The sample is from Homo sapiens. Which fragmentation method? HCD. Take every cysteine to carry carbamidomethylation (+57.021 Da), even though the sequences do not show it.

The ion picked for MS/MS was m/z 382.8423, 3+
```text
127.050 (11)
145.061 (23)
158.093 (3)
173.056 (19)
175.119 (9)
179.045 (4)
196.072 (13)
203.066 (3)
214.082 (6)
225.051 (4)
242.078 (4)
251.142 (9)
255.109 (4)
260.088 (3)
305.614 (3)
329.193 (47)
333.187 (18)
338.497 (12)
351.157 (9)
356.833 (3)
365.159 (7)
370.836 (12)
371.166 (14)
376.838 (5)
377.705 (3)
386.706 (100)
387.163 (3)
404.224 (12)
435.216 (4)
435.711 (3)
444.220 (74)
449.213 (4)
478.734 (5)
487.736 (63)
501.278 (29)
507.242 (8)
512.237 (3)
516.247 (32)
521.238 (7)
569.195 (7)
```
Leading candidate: DGSDDRPAGTR 99%
Calculated monoisotopic mass: 1145.5061 Da
Cleavages seen: 9 of 10
Species: Homo sapiens
What each peak is: 175.119 is y_1, 333.187 is y_3, 404.224 is y_4, 501.278 is y_5, 251.142 is y_5++, 329.193 is y_6++, 386.706 is y_7++, 444.220 is y_8++, 487.736 is y_9++, 516.247 is y_10++, 173.056 is b_2, 260.088 is b_3, 158.093 is y_1-NH3, 377.705 is y_7-H2O++, 435.216 is y_8-H2O++, 435.711 is y_8-NH3++, 478.734 is y_9-H2O++, 507.242 is y_10-H2O++, 242.078 is b_3-H2O, 145.061 is a_2, 376.838 is precursor-H2O+++, 203.066 is internal SD, 387.163 is internal DDR